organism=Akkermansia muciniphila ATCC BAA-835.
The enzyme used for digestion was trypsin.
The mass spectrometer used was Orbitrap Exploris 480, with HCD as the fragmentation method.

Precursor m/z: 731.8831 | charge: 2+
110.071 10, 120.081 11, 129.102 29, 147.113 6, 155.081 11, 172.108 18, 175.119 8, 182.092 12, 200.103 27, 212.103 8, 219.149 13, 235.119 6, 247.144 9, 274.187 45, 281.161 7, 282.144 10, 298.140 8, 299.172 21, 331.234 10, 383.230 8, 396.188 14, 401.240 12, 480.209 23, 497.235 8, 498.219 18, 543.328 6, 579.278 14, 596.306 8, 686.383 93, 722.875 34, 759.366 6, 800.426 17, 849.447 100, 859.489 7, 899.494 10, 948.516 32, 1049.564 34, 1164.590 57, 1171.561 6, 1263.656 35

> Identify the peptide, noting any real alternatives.
QAVDTVYPLSDVR (secure, 99%)

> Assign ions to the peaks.
849.447: y(7)
686.383: y(6)
1164.590: y(10)
274.187: y(2)
1263.656: y(11)
722.875: precursor-H2O 2+
1049.564: y(9)
948.516: y(8)
200.103: b(2)
299.172: b(3)
498.219: b(5)-NH3
172.108: a(2)
396.188: b(4)-H2O
182.092: b(2)-H2O
282.144: b(3)-NH3
175.119: y(1)
497.235: b(5)-H2O
596.306: b(6)-H2O
281.161: b(3)-H2O
759.366: b(7)-H2O
1171.561: b(11)-H2O

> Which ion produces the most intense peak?
Ion: y(7). m/z: 849.447. Corresponds to the last 7 residues (YPLSDVR), charge 1+.

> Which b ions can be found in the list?
b2 and b3.